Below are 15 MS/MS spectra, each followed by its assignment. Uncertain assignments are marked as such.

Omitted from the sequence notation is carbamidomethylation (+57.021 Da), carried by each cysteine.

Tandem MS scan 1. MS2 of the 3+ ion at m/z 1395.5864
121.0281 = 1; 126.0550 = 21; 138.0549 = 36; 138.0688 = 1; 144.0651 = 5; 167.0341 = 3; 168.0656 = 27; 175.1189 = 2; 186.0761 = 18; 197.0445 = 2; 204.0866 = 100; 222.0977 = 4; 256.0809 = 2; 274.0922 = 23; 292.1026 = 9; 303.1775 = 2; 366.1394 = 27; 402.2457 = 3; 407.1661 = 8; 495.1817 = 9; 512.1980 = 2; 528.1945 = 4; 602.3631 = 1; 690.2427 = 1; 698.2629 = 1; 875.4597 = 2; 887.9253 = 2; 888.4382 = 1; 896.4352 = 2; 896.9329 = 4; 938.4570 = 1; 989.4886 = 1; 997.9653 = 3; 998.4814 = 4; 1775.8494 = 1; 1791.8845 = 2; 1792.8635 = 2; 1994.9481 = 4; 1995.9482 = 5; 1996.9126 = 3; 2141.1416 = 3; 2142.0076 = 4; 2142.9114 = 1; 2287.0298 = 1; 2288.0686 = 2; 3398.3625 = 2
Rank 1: TVSCQVQN[Glycan:HexNAc5Hex4Fuc1NeuAc2]GSETVVQR as its M+1 isotope
Match confidence: 0.90
Molecular formula: C163H271N31O93S
Peak assignments:
138.0549,ox HexNAc fragment
144.0651,ox HexNAc fragment
168.0656,ox HexNAc-2H2O
175.1189,y1
186.0761,ox HexNAc-H2O
204.0866,ox HexNAc
274.0922,ox NeuAc-H2O
292.1026,ox NeuAc
303.1775,y2
366.1394,ox HexHexNAc
402.2457,y3
512.1980,ox HexHexNAcFuc
528.1945,ox Hex2HexNAc
602.3631,y5
875.4597,y8
896.4352,Y0^2+
896.9329,Y0^2+ 13C
1994.9481,Y1
1995.9482,Y1 13C

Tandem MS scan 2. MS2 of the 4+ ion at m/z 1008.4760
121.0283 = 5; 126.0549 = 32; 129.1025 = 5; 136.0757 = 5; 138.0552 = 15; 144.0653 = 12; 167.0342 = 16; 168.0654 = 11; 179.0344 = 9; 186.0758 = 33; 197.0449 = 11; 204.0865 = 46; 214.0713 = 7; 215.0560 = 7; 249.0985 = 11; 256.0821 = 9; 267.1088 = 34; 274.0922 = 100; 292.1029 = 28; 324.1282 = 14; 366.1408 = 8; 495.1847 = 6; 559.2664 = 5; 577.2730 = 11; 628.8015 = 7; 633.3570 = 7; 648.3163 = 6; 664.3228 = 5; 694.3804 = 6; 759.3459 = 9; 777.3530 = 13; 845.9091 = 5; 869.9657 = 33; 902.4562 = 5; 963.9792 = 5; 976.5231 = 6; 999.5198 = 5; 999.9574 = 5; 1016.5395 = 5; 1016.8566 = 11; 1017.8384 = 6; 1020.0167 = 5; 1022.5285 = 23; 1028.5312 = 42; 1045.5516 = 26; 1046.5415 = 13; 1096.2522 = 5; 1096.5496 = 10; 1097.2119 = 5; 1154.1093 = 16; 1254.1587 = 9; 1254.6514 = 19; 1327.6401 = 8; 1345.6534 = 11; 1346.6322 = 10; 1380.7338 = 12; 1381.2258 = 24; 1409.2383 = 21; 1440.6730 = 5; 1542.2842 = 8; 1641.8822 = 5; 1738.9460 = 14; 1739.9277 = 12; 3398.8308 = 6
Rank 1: unknown

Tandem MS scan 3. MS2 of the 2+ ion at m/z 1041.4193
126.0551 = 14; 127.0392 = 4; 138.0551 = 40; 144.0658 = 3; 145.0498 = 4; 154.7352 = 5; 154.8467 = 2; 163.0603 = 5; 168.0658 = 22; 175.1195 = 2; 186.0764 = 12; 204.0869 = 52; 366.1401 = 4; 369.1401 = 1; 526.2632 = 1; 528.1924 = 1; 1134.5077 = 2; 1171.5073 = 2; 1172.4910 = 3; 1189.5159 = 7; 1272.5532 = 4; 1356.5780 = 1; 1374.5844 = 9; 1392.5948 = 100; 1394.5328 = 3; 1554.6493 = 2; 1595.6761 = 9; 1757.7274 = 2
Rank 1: EEQYN[Glycan:HexNAc2Hex3]STYR
Match confidence: 0.90
Molecular formula: C84H128N16O45
Peak assignments:
138.0551,ox HexNAc fragment
144.0658,ox HexNAc fragment
168.0658,ox HexNAc-2H2O
175.1195,y1
186.0764,ox HexNAc-H2O
204.0869,ox HexNAc
366.1401,ox HexHexNAc
369.1401,b3-H2O
526.2632,y4
528.1924,ox Hex2HexNAc
1189.5159,Y0
1392.5948,Y1
1595.6761,Y2
1757.7274,Y3

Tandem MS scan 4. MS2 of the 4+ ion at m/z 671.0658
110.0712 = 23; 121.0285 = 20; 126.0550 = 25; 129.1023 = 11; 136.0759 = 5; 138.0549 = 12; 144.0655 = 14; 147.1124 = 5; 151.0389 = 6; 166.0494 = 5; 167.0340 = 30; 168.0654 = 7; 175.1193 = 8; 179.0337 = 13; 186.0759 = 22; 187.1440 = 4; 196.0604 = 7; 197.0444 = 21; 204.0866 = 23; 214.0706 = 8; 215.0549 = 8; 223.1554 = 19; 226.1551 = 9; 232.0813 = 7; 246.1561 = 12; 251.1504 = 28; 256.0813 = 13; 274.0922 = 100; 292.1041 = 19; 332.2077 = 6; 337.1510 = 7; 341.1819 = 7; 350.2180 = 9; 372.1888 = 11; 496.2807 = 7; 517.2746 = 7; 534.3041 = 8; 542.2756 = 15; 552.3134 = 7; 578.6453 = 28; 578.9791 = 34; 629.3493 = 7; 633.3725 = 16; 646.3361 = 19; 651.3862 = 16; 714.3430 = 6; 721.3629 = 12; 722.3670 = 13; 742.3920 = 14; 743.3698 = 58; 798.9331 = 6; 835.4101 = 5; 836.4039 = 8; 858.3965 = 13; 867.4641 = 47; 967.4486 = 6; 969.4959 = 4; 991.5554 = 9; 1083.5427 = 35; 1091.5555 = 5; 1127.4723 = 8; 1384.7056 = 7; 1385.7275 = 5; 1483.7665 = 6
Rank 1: HLVTTVPKDPEAAEAR and O-linked sugar of composition HexNAc1Hex1NeuAc2 (+947.323 Da), position not fixed by the fragments
Match confidence: 0.90
Peak assignments:
110.0712,imm H
138.0549,ox HexNAc fragment
144.0655,ox HexNAc fragment
168.0654,ox HexNAc-2H2O
175.1193,y1
186.0759,ox HexNAc-H2O
204.0866,ox HexNAc
223.1554,a2
226.1551,internal PK
246.1561,y2
251.1504,b2
274.0922,ox NeuAc-H2O
292.1041,ox NeuAc
332.2077,b3-H2O
341.1819,internal PKD
350.2180,b3
372.1888,y7^2+
496.2807,b9^2+
517.2746,y5
534.3041,b5-H2O
542.2756,y10^2+
552.3134,b5
578.6453,Y0^3+
578.9791,Y0^3+ 13C
633.3725,b6-H2O
646.3361,Y1^3+
651.3862,b6
742.3920,y14^2+
743.3698,y7
798.9331,y15^2+
858.3965,y8
867.4641,Y0^2+
991.5554,b9
1083.5427,y10
1384.7056,y13
1483.7665,y14

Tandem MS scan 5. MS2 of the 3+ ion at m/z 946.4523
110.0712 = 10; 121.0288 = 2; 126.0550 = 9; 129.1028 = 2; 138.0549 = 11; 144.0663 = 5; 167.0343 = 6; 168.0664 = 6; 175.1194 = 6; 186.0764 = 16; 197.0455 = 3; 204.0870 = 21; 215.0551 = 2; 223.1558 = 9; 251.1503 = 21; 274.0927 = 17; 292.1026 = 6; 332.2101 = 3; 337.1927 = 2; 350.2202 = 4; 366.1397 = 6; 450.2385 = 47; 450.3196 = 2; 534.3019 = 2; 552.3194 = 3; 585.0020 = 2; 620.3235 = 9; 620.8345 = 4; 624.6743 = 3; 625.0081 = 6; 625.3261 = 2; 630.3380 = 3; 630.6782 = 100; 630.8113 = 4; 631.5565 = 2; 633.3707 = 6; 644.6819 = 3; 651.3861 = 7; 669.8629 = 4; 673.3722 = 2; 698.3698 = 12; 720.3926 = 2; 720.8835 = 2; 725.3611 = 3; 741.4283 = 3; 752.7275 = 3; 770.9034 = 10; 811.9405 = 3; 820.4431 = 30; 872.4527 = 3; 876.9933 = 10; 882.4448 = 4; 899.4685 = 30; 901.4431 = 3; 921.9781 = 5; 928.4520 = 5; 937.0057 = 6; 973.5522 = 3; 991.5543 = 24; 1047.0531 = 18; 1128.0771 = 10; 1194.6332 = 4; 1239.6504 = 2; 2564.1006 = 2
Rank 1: HLVTTVPKDPEAAEARR with O-linked sugar of composition HexNAc1Hex1NeuAc2 (+947.323 Da); the site is not settled
Match confidence: 0.90
Peak assignments:
110.0712,imm H
138.0549,ox HexNAc fragment
144.0663,ox HexNAc fragment
168.0664,ox HexNAc-2H2O
175.1194,y1
186.0764,ox HexNAc-H2O
204.0870,ox HexNAc
223.1558,a2
251.1503,b2
274.0927,ox NeuAc-H2O
292.1026,ox NeuAc
332.2101,b3-H2O
337.1927,y6^2+
350.2202,b3
366.1397,ox HexHexNAc
450.2385,y8^2+
534.3019,b5-H2O
552.3194,b5
620.3235,y11^2+
630.6782,Y0^3+
633.3707,b6-H2O
651.3861,b6
669.8629,y12^2+
673.3722,y6
698.3698,Y1^3+
720.3926,y13^2+
770.9034,y14^2+
811.9405,y15-NH3^2+
820.4431,y15^2+
876.9933,y16^2+
882.4448,y8-NH3
899.4685,y8
973.5522,b9-H2O
991.5543,b9
1047.0531,Y1^2+
1239.6504,y11

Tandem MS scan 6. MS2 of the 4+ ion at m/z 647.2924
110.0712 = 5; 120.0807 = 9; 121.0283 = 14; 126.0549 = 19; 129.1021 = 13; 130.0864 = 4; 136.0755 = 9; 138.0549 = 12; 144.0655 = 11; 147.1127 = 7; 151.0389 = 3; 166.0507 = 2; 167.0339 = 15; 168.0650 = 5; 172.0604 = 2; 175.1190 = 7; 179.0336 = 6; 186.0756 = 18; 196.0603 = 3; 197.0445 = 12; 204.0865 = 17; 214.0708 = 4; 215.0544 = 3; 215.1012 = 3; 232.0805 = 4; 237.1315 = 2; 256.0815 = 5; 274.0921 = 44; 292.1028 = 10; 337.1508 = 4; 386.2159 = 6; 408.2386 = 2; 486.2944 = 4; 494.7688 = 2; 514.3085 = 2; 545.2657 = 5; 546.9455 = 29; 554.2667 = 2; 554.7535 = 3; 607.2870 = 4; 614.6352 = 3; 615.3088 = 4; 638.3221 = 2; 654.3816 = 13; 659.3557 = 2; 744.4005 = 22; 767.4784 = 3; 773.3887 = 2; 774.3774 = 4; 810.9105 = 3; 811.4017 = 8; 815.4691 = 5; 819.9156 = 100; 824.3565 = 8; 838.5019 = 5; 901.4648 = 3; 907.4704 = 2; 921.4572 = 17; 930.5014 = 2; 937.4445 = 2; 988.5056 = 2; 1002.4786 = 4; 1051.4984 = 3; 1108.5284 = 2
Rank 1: FREFEDSTLKPNR + O-linked sugar of composition HexNAc1Hex1NeuAc2 (+947.323 Da) (site open)
Match confidence: 0.90
Peak assignments:
120.0807,imm F
138.0549,ox HexNAc fragment
144.0655,ox HexNAc fragment
168.0650,ox HexNAc-2H2O
175.1190,y1
186.0756,ox HexNAc-H2O
204.0865,ox HexNAc
274.0921,ox NeuAc-H2O
292.1028,ox NeuAc
386.2159,y3
408.2386,y7^2+
514.3085,y4
546.9455,Y0^3+
554.2667,b9-H2O^2+
554.7535,b9-NH3^2+
614.6352,Y1^3+
815.4691,y7
819.9156,Y0^2+
824.3565,b6
921.4572,Y1^2+
930.5014,y8

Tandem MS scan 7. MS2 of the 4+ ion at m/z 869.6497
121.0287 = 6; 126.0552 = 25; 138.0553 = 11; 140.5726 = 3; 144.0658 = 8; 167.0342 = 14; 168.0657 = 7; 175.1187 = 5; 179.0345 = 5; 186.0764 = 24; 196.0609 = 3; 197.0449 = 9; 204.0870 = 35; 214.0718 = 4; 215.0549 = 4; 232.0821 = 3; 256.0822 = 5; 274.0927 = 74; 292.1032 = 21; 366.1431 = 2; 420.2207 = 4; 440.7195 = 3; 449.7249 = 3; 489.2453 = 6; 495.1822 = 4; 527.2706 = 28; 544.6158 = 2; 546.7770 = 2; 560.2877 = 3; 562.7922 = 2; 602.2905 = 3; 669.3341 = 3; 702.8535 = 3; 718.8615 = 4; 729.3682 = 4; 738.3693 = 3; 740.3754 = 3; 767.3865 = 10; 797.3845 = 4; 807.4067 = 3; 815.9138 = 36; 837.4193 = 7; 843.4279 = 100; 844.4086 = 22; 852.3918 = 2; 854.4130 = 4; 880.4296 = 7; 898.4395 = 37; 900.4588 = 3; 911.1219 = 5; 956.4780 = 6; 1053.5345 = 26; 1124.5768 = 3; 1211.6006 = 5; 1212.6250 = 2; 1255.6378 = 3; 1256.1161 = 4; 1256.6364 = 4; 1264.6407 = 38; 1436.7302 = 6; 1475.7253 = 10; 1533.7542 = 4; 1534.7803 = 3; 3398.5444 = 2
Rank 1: ERASGPAAGTPPPQSAPPKENPSER plus O-linked sugar of composition HexNAc1Hex1NeuAc2 (+947.323 Da), site not determined
Match confidence: 0.90
Peak assignments:
138.0553,ox HexNAc fragment
144.0658,ox HexNAc fragment
168.0657,ox HexNAc-2H2O
175.1187,y1
186.0764,ox HexNAc-H2O
204.0870,ox HexNAc
274.0927,ox NeuAc-H2O
292.1032,ox NeuAc
366.1431,ox HexHexNAc
440.7195,b10-H2O^2+
449.7249,b10^2+
489.2453,b11-H2O^2+
527.2706,y9^2+
546.7770,b12^2+
562.7922,y10^2+
602.2905,y5
669.3341,b7
702.8535,b15^2+
718.8615,y13^2+
729.3682,b16-H2O^2+
738.3693,b16^2+
740.3754,b8
767.3865,y14^2+
797.3845,b9
807.4067,y15-NH3^2+
815.9138,y15^2+
843.4279,Y0^3+
880.4296,b10-H2O
898.4395,b10
911.1219,Y1^3+
956.4780,y8
1053.5345,y9
1124.5768,y10
1211.6006,y11
1264.6407,Y0^2+
1436.7302,y13
1475.7253,b16
1533.7542,y14

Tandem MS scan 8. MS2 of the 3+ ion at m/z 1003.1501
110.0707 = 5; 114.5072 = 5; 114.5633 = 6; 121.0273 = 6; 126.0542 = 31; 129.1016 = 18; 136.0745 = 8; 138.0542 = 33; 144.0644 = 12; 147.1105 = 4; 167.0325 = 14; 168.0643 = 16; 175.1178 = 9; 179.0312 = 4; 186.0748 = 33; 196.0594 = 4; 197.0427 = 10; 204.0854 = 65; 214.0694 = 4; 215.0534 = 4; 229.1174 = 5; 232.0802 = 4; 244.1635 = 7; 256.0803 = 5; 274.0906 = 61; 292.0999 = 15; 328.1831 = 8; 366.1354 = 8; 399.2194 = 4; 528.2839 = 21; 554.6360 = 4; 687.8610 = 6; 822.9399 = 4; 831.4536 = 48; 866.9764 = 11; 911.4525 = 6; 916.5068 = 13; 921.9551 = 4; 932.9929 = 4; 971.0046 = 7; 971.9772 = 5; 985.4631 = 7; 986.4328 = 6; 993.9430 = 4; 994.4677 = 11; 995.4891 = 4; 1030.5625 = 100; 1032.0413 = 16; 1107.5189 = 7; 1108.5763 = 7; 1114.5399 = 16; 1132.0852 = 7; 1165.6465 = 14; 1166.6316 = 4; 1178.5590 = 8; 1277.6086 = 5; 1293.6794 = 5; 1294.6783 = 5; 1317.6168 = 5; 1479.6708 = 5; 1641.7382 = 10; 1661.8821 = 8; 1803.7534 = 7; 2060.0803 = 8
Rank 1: none found

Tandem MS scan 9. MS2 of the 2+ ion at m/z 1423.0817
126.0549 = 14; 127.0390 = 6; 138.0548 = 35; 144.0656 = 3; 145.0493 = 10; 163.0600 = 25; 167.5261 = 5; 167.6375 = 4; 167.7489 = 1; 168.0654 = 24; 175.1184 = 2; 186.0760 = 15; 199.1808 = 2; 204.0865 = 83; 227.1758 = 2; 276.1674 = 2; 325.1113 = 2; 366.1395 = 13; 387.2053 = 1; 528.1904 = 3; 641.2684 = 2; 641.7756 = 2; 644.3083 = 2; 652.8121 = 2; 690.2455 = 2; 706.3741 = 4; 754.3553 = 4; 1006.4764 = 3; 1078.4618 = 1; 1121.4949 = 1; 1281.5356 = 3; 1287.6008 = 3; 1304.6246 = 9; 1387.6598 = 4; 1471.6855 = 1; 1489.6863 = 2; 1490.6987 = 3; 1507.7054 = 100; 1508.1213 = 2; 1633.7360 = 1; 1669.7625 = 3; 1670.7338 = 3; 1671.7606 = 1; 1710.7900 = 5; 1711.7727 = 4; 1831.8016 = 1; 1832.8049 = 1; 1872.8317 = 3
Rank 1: ILCDNADN[Glycan:HexNAc2Hex7]ITR
Match confidence: 0.90
Molecular formula: C110H185N19O65S
Peak assignments:
138.0548,ox HexNAc fragment
144.0656,ox HexNAc fragment
168.0654,ox HexNAc-2H2O
175.1184,y1
186.0760,ox HexNAc-H2O
199.1808,a2
204.0865,ox HexNAc
227.1758,b2
276.1674,y2
366.1395,ox HexHexNAc
387.2053,b3
528.1904,ox Hex2HexNAc
652.8121,Y0^2+
754.3553,Y1^2+
1078.4618,y9
1304.6246,Y0
1507.7054,Y1
1710.7900,Y2
1872.8317,Y3

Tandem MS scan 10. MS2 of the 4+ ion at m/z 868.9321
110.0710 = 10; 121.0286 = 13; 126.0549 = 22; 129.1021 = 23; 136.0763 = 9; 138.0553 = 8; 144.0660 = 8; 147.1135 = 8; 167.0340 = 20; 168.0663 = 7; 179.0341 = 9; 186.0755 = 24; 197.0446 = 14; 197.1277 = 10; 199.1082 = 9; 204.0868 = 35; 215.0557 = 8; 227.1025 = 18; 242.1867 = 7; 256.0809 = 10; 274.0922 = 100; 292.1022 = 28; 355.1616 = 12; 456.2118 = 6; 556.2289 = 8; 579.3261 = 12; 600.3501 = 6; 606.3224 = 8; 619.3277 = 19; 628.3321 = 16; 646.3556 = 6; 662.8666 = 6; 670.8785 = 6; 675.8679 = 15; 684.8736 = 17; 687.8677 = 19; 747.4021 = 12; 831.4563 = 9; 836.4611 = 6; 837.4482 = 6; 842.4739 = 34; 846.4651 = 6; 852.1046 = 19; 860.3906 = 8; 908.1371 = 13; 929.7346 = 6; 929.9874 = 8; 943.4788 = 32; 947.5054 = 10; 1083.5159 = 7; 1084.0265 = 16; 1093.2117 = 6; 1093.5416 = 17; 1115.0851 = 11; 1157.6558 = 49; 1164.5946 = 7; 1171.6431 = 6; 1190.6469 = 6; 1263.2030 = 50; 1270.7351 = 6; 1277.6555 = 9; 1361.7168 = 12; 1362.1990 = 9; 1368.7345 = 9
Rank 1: none found

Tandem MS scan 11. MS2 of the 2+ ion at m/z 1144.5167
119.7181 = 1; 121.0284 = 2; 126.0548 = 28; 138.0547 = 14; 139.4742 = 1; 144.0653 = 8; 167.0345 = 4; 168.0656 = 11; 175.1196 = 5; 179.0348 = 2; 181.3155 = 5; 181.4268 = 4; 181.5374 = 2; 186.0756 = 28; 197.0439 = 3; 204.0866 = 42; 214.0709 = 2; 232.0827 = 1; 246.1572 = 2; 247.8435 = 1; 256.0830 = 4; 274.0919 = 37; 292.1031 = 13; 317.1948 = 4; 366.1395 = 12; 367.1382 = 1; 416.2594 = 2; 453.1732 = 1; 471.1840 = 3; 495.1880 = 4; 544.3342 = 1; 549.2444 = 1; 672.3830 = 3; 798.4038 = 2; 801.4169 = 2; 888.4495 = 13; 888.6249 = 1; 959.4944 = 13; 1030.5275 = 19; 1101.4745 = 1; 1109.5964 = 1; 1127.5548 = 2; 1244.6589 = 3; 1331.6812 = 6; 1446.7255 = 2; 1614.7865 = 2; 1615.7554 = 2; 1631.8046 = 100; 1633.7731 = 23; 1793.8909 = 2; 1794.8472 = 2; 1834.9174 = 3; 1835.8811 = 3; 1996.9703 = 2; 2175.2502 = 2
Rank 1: GQDSTIAASEQQVAAR with O-linked sugar of composition HexNAc1Hex1NeuAc1 (+656.228 Da) (unlocalised)
Match confidence: 0.90
Peak assignments:
138.0547,ox HexNAc fragment
144.0653,ox HexNAc fragment
168.0656,ox HexNAc-2H2O
175.1196,y1
186.0756,ox HexNAc-H2O
204.0866,ox HexNAc
246.1572,y2
274.0919,ox NeuAc-H2O
292.1031,ox NeuAc
317.1948,y3
366.1395,ox HexHexNAc
416.2594,y4
471.1840,b5-H2O
672.3830,y6
801.4169,y7
888.4495,y8
959.4944,y9
1030.5275,y10
1244.6589,y12
1331.6812,y13
1446.7255,y14
1631.8046,Y0

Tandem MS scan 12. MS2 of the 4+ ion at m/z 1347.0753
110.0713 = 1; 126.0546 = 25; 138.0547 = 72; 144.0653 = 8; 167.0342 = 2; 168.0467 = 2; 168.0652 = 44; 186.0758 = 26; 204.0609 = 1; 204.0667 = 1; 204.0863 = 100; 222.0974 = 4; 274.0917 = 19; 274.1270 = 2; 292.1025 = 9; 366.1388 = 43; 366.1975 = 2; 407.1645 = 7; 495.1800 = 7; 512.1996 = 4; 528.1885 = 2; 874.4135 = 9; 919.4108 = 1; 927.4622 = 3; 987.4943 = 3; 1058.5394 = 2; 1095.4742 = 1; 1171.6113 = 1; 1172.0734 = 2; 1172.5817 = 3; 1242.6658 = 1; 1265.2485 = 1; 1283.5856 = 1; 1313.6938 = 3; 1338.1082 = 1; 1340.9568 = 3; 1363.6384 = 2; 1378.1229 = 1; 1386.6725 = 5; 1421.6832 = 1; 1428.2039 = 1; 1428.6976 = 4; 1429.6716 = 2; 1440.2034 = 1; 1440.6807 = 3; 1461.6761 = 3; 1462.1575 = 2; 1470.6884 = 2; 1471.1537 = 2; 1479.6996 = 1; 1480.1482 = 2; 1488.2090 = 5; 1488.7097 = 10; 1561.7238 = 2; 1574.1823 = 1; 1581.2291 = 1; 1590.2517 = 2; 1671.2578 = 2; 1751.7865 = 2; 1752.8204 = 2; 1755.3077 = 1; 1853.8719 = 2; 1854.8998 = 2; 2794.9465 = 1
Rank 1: NISDGFDGIPDNVDAALALPAHSYSGR, glycosylated (about 2612 Da of glycan, composition uncertain), taking the precursor as the M+1 isotope peak
Match confidence: 0.90
Peak assignments:
110.0713,imm H
138.0547,ox HexNAc fragment
144.0653,ox HexNAc fragment
168.0652,ox HexNAc-2H2O
186.0758,ox HexNAc-H2O
204.0863,ox HexNAc
274.0917,ox NeuAc-H2O
292.1025,ox NeuAc
366.1388,ox HexHexNAc
512.1996,ox HexHexNAcFuc
528.1885,ox Hex2HexNAc
874.4135,y8
919.4108,b9
927.4622,y18^2+
987.4943,y9
1058.5394,y10
1171.6113,y11
1172.0734,y23^2+
1172.5817,y23^2+ 13C
1242.6658,y12
1313.6938,y13
1386.6725,Y0^2+
1428.6976,y14
1488.2090,Y1^2+
1488.7097,Y1^2+ 13C
1751.7865,Y4^2+

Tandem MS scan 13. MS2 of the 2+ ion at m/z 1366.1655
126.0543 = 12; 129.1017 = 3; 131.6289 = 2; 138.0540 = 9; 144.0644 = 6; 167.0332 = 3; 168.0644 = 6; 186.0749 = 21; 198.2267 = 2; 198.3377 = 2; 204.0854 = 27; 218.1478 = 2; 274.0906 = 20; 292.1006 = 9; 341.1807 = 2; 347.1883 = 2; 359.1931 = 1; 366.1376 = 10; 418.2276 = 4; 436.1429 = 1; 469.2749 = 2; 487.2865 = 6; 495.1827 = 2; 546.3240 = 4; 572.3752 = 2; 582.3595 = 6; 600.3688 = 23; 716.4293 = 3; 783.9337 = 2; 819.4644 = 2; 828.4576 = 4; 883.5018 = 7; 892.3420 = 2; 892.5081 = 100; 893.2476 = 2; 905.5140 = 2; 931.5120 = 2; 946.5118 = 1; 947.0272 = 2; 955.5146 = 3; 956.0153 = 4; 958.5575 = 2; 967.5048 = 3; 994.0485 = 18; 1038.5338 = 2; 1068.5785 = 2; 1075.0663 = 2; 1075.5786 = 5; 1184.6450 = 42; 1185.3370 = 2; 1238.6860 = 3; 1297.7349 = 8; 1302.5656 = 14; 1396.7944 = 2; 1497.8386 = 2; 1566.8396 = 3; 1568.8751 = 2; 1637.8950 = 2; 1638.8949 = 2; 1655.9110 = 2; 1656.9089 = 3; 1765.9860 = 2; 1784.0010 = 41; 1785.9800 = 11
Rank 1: KSATVIPEIEGIKAEAK + O-linked sugar of composition HexNAc1Hex1NeuAc2 (+947.323 Da) (site open)
Match confidence: 0.90
Peak assignments:
129.1017,y1-H2O
138.0540,ox HexNAc fragment
144.0644,ox HexNAc fragment
168.0644,ox HexNAc-2H2O
186.0749,ox HexNAc-H2O
204.0854,ox HexNAc
218.1478,y2
274.0906,ox NeuAc-H2O
292.1006,ox NeuAc
347.1883,y3
359.1931,internal SATV
366.1376,ox HexHexNAc
418.2276,y4
469.2749,b5-H2O
487.2865,b5
546.3240,y5
572.3752,a6
582.3595,b6-H2O
600.3688,b6
716.4293,y7
783.9337,b15^2+
819.4644,b16^2+
828.4576,y16^2+
892.5081,Y0^2+
958.5575,y9
994.0485,Y1^2+
1068.5785,b10
1184.6450,y11
1238.6860,b12
1297.7349,y12
1396.7944,y13
1497.8386,y14
1568.8751,y15
1637.8950,b16
1638.8949,y16-NH3
1655.9110,y16
1656.9089,y16 13C
1784.0010,Y0

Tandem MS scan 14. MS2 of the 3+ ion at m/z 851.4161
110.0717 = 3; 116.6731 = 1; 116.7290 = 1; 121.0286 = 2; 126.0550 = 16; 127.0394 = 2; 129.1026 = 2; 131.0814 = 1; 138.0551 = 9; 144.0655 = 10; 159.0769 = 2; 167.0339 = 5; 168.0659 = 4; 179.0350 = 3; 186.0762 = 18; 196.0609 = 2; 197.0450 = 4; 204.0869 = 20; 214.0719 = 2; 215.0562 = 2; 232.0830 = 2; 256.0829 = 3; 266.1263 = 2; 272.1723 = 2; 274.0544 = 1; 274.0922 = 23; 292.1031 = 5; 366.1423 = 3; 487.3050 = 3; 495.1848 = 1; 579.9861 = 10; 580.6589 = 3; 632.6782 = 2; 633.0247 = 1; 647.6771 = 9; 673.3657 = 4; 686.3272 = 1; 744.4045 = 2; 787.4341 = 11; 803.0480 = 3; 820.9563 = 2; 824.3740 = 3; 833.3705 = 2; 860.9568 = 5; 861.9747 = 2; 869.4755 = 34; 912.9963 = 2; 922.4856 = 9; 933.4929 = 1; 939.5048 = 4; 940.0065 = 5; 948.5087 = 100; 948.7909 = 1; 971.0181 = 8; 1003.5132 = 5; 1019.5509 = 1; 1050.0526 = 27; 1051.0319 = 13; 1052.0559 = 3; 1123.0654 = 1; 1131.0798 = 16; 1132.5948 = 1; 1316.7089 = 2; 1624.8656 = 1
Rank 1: ASPPARPTVAGFAGESKPR + O-linked sugar of composition HexNAc1Hex1NeuAc1 (+656.228 Da) (site open)
Match confidence: 0.90
Peak assignments:
131.0814,a2
138.0551,ox HexNAc fragment
144.0655,ox HexNAc fragment
159.0769,b2
168.0659,ox HexNAc-2H2O
186.0762,ox HexNAc-H2O
204.0869,ox HexNAc
272.1723,y2
274.0922,ox NeuAc-H2O
292.1031,ox NeuAc
366.1423,ox HexHexNAc
487.3050,y4
579.9861,y17^3+
632.6782,Y0^3+
673.3657,y6
744.4045,y7
820.9563,y16^2+
860.9568,y17-NH3^2+
869.4755,y17^2+
912.9963,y18^2+
1050.0526,Y1^2+
1316.7089,y13
1624.8656,b17

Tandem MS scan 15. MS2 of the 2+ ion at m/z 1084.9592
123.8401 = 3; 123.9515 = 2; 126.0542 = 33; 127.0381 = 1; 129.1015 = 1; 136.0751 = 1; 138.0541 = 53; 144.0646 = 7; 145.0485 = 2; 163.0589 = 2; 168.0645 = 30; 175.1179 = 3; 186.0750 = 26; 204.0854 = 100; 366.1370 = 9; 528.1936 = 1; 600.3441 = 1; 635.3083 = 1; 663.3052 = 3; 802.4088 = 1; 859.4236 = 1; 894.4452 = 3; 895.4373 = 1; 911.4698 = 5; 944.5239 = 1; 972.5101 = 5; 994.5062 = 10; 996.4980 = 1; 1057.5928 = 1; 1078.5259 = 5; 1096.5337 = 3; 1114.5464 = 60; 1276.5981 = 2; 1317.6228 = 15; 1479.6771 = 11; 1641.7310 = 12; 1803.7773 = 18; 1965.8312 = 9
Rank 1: unknown

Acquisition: Source species: Homo sapiens. Cells grown 72 h, crosslinked with DTBP, lysed in RIPA, cell bodies washed off, adhesion complexes scraped, acetone-precipitated, in-gel trypsin digested; nanoLC-MS/MS (UltiMate 3000, Q Exactive HF, 60 min gradient), Mascot/Scaffold spectral counting. Recorded for this sample: material: integrin adhesion complexes from keratinocytes; time: 72 h culture; extract: DTBP-crosslinked integrin adhesion complex isolation, in-gel trypsin digestion. Protein cleavage by trypsin. Spectra were acquired on Q Exactive HF.